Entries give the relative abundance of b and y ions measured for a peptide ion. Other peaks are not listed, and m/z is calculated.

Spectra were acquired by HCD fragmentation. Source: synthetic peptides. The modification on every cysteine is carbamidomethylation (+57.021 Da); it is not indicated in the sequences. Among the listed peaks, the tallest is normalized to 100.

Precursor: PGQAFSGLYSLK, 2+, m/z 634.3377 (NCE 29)
  pic 147.113 intensité 21 "y1"
  pic 155.081 intensité 25 "b2"
  pic 260.197 intensité 12 "y2"
  pic 283.140 intensité 100 "b3"
  pic 347.229 intensité 24 "y3"
  pic 354.177 intensité 57 "b4"
  pic 457.753 intensité 2 "y8++"
  pic 501.246 intensité 20 "b5"
  pic 510.292 intensité 19 "y4"
  pic 557.301 intensité 10 "y10++"
  pic 585.811 intensité 2 "y11++"
  pic 588.278 intensité 7 "b6"
  pic 623.376 intensité 5 "y5"
  pic 645.299 intensité 3 "b7"
  pic 680.398 intensité 28 "y6"
  pic 758.383 intensité 8 "b8"
  pic 767.430 intensité 61 "y7"
  pic 914.498 intensité 67 "y8"
  pic 921.446 intensité 5 "b9"
  pic 985.535 intensité 62 "y9"
  pic 1008.479 intensité 5 "b10"
  pic 1113.594 intensité 13 "y10"
  pic 1121.563 intensité 3 "b11"
  pic 1170.615 intensité 47 "y11"

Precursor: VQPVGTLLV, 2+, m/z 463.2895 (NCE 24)
  pic 118.086 intensité 50 "y1"
  pic 228.134 intensité 32 "b2"
  pic 231.170 intensité 32 "y2"
  pic 582.325 intensité 18 "b6"
  pic 601.392 intensité 47 "y6"
  pic 695.409 intensité 100 "b7"
  pic 698.445 intensité 35 "y7"
  pic 808.493 intensité 27 "b8"

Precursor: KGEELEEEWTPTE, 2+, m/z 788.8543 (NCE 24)
  pic 148.060 intensité 2 "y1"
  pic 186.124 intensité 1 "b2"
  pic 249.108 intensité 6 "y2"
  pic 315.166 intensité 1 "b3"
  pic 346.161 intensité 100 "y3"
  pic 444.209 intensité 1 "b4"
  pic 447.209 intensité 11 "y4"
  pic 472.714 intensité 1 "b8++"
  pic 557.293 intensité 2 "b5"
  pic 565.754 intensité 1 "b9++"
  pic 616.278 intensité 3 "b10++"
  pic 633.288 intensité 1 "y5"
  pic 664.804 intensité 1 "b11++"
  pic 686.336 intensité 2 "b6"
  pic 715.328 intensité 2 "b12++"
  pic 762.330 intensité 1 "y6"
  pic 815.378 intensité 2 "b7"
  pic 891.373 intensité 1 "y7"
  pic 944.421 intensité 4 "b8"
  pic 1020.416 intensité 1 "y8"
  pic 1130.500 intensité 8 "b9"
  pic 1231.548 intensité 44 "b10"
  pic 1429.648 intensité 1 "b12"

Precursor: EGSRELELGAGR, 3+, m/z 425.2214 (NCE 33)
  pic 175.119 intensité 22 "y1"
  pic 232.140 intensité 13 "y2"
  pic 303.178 intensité 14 "y3"
  pic 360.199 intensité 100 "y4"
  pic 473.283 intensité 40 "y5"
  pic 572.807 intensité 12 "y11++"
  pic 602.326 intensité 10 "y6"
  pic 801.374 intensité 20 "b7"

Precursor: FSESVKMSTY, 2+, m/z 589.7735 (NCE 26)
  pic 182.081 intensité 78 "y1"
  pic 235.108 intensité 63 "b2"
  pic 283.129 intensité 27 "y2"
  pic 364.150 intensité 10 "b3"
  pic 370.161 intensité 4 "y3"
  pic 451.182 intensité 9 "b4"
  pic 472.723 intensité 5 "y8++"
  pic 501.201 intensité 5 "y4"
  pic 516.239 intensité 5 "y9++"
  pic 550.251 intensité 7 "b5"
  pic 629.296 intensité 49 "y5"
  pic 678.346 intensité 3 "b6"
  pic 728.365 intensité 27 "y6"
  pic 809.386 intensité 12 "b7"
  pic 815.397 intensité 81 "y7"
  pic 896.418 intensité 19 "b8"
  pic 944.439 intensité 100 "y8"
  pic 997.466 intensité 34 "b9"
  pic 1031.471 intensité 67 "y9"

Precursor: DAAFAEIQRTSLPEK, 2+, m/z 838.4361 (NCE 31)
  pic 147.113 intensité 22 "y1"
  pic 187.071 intensité 20 "b2"
  pic 258.108 intensité 35 "b3"
  pic 276.155 intensité 5 "y2"
  pic 373.208 intensité 100 "y3"
  pic 405.177 intensité 12 "b4"
  pic 476.214 intensité 7 "b5"
  pic 605.257 intensité 9 "b6"
  pic 709.886 intensité 15 "y12++"
  pic 745.404 intensité 12 "y13++"
  pic 780.923 intensité 11 "y14++"
  pic 830.473 intensité 11 "y7"
  pic 958.532 intensité 12 "y8"
  pic 1071.616 intensité 12 "y9"
  pic 1103.548 intensité 5 "b10"
  pic 1190.580 intensité 10 "b11"
  pic 1200.658 intensité 21 "y10"
  pic 1271.695 intensité 30 "y11"
  pic 1303.664 intensité 69 "b12"
  pic 1418.764 intensité 12 "y12"

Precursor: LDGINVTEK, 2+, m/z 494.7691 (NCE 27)
  pic 147.113 intensité 20 "y1"
  pic 286.140 intensité 31 "b3"
  pic 352.203 intensité 2 "y6++"
  pic 399.224 intensité 6 "b4"
  pic 703.398 intensité 100 "y6"
  pic 713.383 intensité 3 "b7"
  pic 842.425 intensité 3 "b8"

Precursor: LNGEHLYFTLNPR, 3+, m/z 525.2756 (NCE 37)
  pic 175.119 intensité 30 "y1"
  pic 228.134 intensité 12 "b2"
  pic 272.172 intensité 29 "y2"
  pic 386.215 intensité 32 "y3"
  pic 414.206 intensité 9 "b7++"
  pic 499.299 intensité 47 "y4"
  pic 551.257 intensité 21 "b5"
  pic 580.814 intensité 11 "y9++"
  pic 600.346 intensité 52 "y5"
  pic 664.341 intensité 6 "b6"
  pic 730.868 intensité 5 "y12++"
  pic 747.415 intensité 64 "y6"
  pic 827.405 intensité 11 "b7"
  pic 910.478 intensité 100 "y7"
  pic 1023.562 intensité 57 "y8"
  pic 1160.621 intensité 9 "y9"

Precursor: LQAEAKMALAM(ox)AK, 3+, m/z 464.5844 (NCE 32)
  pic 147.113 intensité 38 "y1"
  pic 218.150 intensité 30 "y2"
  pic 242.150 intensité 55 "b2"
  pic 313.187 intensité 6 "b3"
  pic 365.185 intensité 20 "y3"
  pic 436.222 intensité 62 "y4"
  pic 440.243 intensité 31 "y8++"
  pic 475.762 intensité 33 "y9++"
  pic 540.283 intensité 13 "y10++"
  pic 549.307 intensité 55 "y5"
  pic 575.802 intensité 79 "y11++"
  pic 620.344 intensité 79 "y6"
  pic 639.831 intensité 14 "y12++"
  pic 751.384 intensité 100 "y7"
  pic 879.479 intensité 22 "y8"
  pic 950.516 intensité 20 "y9"

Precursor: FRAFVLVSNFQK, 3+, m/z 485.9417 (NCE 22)
  pic 147.113 intensité 4 "y1"
  pic 275.171 intensité 2 "y2"
  pic 311.179 intensité 5 "b5++"
  pic 312.161 intensité 6 "y5++"
  pic 361.695 intensité 15 "y6++"
  pic 367.721 intensité 15 "b6++"
  pic 417.255 intensité 7 "b7++"
  pic 418.237 intensité 8 "y7++"
  pic 422.240 intensité 5 "y3"
  pic 460.771 intensité 2 "b8++"
  pic 522.282 intensité 14 "b4"
  pic 536.283 intensité 11 "y4"
  pic 591.327 intensité 4 "b10++"
  pic 621.351 intensité 73 "b5"
  pic 623.315 intensité 100 "y5"
  pic 655.356 intensité 3 "b11++"
  pic 722.383 intensité 60 "y6"
  pic 734.435 intensité 76 "b6"
  pic 833.503 intensité 7 "b7"
  pic 835.467 intensité 12 "y7"
  pic 1034.578 intensité 1 "b9"

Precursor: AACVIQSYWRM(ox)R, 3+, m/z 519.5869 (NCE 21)
  pic 143.081 intensité 14 "b2"
  pic 303.112 intensité 17 "b3"
  pic 332.671 intensité 1 "y4++"
  pic 402.181 intensité 5 "b4"
  pic 414.203 intensité 1 "y5++"
  pic 457.719 intensité 4 "y6++"
  pic 515.265 intensité 2 "b5"
  pic 521.748 intensité 13 "y7++"
  pic 578.290 intensité 51 "y8++"
  pic 627.824 intensité 62 "y9++"
  pic 643.323 intensité 1 "b6"
  pic 707.840 intensité 100 "y10++"
  pic 743.358 intensité 8 "y11++"

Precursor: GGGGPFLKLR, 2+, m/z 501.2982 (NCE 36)
  pic 115.050 intensité 14 "b2"
  pic 172.072 intensité 15 "b3"
  pic 175.119 intensité 41 "y1"
  pic 229.093 intensité 17 "b4"
  pic 288.203 intensité 33 "y2"
  pic 326.146 intensité 5 "b5"
  pic 338.729 intensité 8 "y5++"
  pic 387.255 intensité 81 "y6++"
  pic 415.766 intensité 43 "y7++"
  pic 416.298 intensité 71 "y3"
  pic 444.277 intensité 35 "y8++"
  pic 472.787 intensité 31 "y9++"
  pic 473.214 intensité 7 "b6"
  pic 529.382 intensité 100 "y4"
  pic 586.298 intensité 4 "b7"
  pic 676.450 intensité 86 "y5"
  pic 773.503 intensité 76 "y6"
  pic 827.477 intensité 3 "b9"
  pic 830.525 intensité 17 "y7"
  pic 887.546 intensité 16 "y8"
  pic 944.568 intensité 1 "y9"

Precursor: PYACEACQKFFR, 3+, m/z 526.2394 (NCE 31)
  pic 175.119 intensité 16 "y1"
  pic 261.123 intensité 25 "b2"
  pic 299.179 intensité 2 "y4++"
  pic 322.187 intensité 14 "y2"
  pic 332.160 intensité 8 "b3"
  pic 443.224 intensité 6 "y6++"
  pic 469.256 intensité 37 "y3"
  pic 478.742 intensité 14 "y7++"
  pic 492.191 intensité 4 "b4"
  pic 543.263 intensité 9 "y8++"
  pic 597.351 intensité 22 "y4"
  pic 621.234 intensité 6 "b5"
  pic 623.279 intensité 41 "y9++"
  pic 628.265 intensité 1 "b10++"
  pic 658.797 intensité 100 "y10++"
  pic 692.271 intensité 5 "b6"
  pic 725.409 intensité 15 "y5"
  pic 740.329 intensité 62 "y11++"
  pic 885.440 intensité 17 "y6"
  pic 956.477 intensité 21 "y7"
  pic 1085.520 intensité 16 "y8"
  pic 1245.550 intensité 6 "y9"

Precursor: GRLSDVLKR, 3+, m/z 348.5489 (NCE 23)
  pic 175.119 intensité 10 "y1"
  pic 208.653 intensité 12 "y3++"
  pic 214.130 intensité 3 "b2"
  pic 258.187 intensité 57 "y4++"
  pic 265.140 intensité 3 "b5++"
  pic 303.214 intensité 41 "y2"
  pic 314.674 intensité 3 "b6++"
  pic 315.700 intensité 2 "y5++"
  pic 327.214 intensité 1 "b3"
  pic 359.216 intensité 3 "y6++"
  pic 414.246 intensité 3 "b4"
  pic 415.758 intensité 6 "y7++"
  pic 416.298 intensité 53 "y3"
  pic 515.366 intensité 5 "y4"
  pic 529.273 intensité 100 "b5"
  pic 628.341 intensité 30 "b6"
  pic 630.393 intensité 2 "y5"
  pic 741.425 intensité 3 "b7"